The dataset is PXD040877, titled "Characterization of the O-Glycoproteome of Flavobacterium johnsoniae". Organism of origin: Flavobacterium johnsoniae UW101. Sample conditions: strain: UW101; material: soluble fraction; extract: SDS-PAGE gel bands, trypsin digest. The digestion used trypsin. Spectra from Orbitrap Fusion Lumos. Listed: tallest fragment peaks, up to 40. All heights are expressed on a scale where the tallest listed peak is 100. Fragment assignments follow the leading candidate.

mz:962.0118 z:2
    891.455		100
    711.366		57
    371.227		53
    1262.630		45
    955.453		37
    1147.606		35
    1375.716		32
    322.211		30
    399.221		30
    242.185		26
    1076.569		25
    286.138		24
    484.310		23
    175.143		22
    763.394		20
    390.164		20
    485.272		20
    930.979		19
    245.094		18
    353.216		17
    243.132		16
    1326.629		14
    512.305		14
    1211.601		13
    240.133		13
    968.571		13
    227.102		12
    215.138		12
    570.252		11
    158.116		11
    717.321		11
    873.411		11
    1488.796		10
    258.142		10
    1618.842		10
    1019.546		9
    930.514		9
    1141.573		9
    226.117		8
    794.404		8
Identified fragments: nothing assigned
Candidates: none found
Neutral mass: 1922.009 Da